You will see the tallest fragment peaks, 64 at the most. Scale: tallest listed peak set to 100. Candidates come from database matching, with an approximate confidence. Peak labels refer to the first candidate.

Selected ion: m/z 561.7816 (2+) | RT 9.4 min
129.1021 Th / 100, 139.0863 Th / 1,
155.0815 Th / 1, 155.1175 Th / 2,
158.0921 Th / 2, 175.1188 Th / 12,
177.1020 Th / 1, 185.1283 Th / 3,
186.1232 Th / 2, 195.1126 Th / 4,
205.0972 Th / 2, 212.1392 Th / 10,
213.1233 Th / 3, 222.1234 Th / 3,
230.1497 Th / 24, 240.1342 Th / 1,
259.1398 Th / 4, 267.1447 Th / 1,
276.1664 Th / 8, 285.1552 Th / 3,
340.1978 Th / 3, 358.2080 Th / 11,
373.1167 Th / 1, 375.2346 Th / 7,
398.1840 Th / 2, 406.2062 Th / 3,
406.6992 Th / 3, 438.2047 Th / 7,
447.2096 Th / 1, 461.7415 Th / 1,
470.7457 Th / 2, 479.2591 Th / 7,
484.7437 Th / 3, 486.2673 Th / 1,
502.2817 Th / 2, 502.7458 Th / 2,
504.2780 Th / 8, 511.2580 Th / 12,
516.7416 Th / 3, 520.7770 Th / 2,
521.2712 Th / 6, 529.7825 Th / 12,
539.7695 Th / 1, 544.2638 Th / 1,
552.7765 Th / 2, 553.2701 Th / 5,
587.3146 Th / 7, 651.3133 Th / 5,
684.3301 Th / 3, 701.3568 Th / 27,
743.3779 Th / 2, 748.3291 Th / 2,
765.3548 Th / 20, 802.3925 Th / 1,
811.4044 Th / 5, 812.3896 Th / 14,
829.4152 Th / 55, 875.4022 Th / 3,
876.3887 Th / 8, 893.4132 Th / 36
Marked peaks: {"158.0921": "y1-NH3", "175.1188": "y1", "212.1392": "b2-H2O", "213.1233": "b2-NH3", "230.1497": "b2", "259.1398": "y2-NH3", "276.1664": "y2", "340.1978": "b3-H2O", "358.2080": "b3", "375.2346": "y3", "438.2047": "y7-H2O²⁺", "447.2096": "y7²⁺", "479.2591": "y8-CH4SO²⁺", "486.2673": "y4-H2O", "502.7458": "y8-NH3²⁺", "504.2780": "y4", "511.2580": "y8²⁺", "529.7825": "prec-CH4SO²⁺", "552.7765": "prec-H2O²⁺", "553.2701": "prec-NH3²⁺", "587.3146": "y5-CH4SO", "651.3133": "y5", "684.3301": "b6-CH4SO", "701.3568": "y6-CH4SO", "748.3291": "b6", "765.3548": "y6", "829.4152": "y7-CH4SO", "875.4022": "y7-H2O", "876.3887": "y7-NH3", "893.4132": "y7"}
Interpretation: TKQNM[Oxidation]EVTR 99%
Mods: oxidation on M5
Chemical formula: C44H79N15O17S
Error: -1.1 ppm
Explained intensity: 63%
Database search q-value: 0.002

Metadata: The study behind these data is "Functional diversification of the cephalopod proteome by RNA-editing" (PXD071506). Species in the dataset: Homo sapiens and Doryteuthis pealeii. The peptides come from proteins digested with trypsin. Which instrument and fragmentation? Orbitrap Exploris 480 and HCD.